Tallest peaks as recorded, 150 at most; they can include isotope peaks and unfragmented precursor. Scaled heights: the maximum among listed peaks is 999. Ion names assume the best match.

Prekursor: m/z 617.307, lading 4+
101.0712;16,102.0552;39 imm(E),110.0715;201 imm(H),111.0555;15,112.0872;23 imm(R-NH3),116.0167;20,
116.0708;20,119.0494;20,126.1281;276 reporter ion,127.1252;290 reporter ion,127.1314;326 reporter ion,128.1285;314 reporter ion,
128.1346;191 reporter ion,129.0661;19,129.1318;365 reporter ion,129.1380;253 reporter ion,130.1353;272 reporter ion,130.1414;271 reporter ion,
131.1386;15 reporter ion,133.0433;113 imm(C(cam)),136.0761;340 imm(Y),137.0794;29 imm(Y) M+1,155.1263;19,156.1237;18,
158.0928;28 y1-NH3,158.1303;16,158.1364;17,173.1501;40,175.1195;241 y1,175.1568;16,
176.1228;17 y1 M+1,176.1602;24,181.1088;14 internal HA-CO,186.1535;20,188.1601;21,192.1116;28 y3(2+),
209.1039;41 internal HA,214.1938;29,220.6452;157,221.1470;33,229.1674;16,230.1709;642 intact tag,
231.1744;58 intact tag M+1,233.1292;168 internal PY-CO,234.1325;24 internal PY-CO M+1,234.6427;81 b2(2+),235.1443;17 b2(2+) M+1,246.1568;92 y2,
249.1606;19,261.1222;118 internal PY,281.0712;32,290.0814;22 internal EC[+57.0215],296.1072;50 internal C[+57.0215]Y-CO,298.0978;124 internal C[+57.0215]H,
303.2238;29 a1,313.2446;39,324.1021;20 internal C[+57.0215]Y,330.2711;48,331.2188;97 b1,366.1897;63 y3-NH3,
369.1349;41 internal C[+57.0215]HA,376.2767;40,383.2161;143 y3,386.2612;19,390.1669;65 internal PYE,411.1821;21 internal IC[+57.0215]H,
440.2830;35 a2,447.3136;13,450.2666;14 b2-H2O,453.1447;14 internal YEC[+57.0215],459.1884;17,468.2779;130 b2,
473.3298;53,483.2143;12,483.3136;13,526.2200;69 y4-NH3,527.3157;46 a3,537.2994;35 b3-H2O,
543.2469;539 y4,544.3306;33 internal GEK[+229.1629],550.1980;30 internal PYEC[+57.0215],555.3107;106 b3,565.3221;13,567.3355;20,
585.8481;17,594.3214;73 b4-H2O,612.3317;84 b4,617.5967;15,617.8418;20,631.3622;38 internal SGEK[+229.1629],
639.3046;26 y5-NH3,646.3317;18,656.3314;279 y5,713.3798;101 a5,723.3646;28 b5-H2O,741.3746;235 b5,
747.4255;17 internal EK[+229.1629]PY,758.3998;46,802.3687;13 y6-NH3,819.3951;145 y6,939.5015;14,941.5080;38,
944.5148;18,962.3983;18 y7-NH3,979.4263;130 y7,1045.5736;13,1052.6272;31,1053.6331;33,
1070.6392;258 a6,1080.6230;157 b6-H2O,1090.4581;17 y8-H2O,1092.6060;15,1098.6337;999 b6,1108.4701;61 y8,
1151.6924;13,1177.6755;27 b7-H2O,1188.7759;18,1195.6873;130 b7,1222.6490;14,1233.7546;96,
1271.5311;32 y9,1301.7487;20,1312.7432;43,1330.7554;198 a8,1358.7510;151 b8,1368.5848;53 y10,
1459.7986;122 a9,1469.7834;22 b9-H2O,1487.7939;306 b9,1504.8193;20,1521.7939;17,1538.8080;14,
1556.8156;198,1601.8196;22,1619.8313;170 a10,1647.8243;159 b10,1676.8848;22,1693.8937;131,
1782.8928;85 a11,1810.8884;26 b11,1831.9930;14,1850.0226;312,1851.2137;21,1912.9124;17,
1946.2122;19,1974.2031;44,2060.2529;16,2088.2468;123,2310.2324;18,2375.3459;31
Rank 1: [+229.1629]-THSGEK[+229.1629]PYEC[+57.0215]YIC[+57.0215]HAR
Probability: 0.99
Could also be: none
Mods: a TMT 6/10/11-plex tag on the N-terminus, a TMT 6/10/11-plex tag on K6, carbamidomethylation on C10 and carbamidomethylation on C13 | Calculated monoisotopic mass: 2465.1986 Da | Bond coverage: 15 of 15 | Organism: Homo sapiens

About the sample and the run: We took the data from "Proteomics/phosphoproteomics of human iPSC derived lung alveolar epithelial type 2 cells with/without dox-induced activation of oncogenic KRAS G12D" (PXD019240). The sample was sourced from Homo sapiens. Recorded for this sample: strain: iPSC line with NKX2-1 GFP and SFTPC tdTomato reporters; material: iPSC-derived alveolar epithelial type 2 cells; genotype: doxycycline-inducible KRAS G12D in AAVS1; extract: whole proteome; tmt mix: doxycycline vs vehicle. Digestion enzyme: trypsin. Instrument of acquisition: Q Exactive HF-X. The software merged each recognised isotope cluster into one peak at charge 1.